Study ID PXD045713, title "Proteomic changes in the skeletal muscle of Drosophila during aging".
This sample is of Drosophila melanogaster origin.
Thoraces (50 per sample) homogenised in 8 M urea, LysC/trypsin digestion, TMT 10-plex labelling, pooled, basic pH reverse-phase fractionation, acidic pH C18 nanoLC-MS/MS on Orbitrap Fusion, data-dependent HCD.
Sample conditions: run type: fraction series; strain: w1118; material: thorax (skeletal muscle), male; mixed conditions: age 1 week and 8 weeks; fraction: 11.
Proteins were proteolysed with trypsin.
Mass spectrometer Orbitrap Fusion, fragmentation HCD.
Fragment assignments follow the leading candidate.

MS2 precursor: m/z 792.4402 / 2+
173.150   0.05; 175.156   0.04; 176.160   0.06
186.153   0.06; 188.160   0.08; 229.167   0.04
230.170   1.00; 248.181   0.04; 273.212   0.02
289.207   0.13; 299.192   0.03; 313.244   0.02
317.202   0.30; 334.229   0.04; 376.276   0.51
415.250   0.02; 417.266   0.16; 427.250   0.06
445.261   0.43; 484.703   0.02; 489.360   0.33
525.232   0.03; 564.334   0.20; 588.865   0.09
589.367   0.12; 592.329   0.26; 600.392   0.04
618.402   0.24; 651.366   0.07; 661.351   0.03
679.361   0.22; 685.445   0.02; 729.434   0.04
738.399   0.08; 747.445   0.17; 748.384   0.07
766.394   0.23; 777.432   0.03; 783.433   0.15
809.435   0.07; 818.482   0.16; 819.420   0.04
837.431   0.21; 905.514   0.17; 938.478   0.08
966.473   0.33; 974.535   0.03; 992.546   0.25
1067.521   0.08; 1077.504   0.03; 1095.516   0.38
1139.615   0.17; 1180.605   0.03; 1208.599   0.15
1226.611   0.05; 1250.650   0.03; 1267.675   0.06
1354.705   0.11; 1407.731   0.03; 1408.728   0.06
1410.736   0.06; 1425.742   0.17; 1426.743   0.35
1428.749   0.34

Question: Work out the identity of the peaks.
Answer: {"y1 +K[+229.1629]": 376.28, "y2 +L": 489.36, "y3 +E": 618.40, "y4 +E": 747.45, "y5 +A": 818.48, "y6 +S": 905.51, "y7 +S": 992.55, "y8 +F": 1139.62, "y9 +Q": 1267.68, "b1 +[+229.1629]-S": 317.20, "b2 +Q": 445.26, "b3 +F": 592.33, "b4 +S": 679.36, "b5 +S": 766.39, "b6 +A": 837.43, "b7 +E": 966.47, "b8 +E": 1095.52, "b9 +L": 1208.60, "y3-H2O": 600.39, "y4-H2O": 729.43, "y7-H2O": 974.54, "y9-NH3": 1250.65, "b2-H2O": 427.25, "b4-H2O": 661.35, "b5-H2O": 748.38, "b6-H2O": 819.42, "b8-H2O": 1077.50, "a1": 289.21, "a2": 417.27, "a3": 564.33, "a4": 651.37, "a5": 738.40, "a6": 809.44, "a7": 938.48, "a8": 1067.52, "a9": 1180.61, "p-H2O 2+": 783.43, "intact tag": 230.17}

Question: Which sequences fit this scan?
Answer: [+229.1629]-SQFSSAEELK[+229.1629]
Assignment confidence: secure
Close rivals: none in contention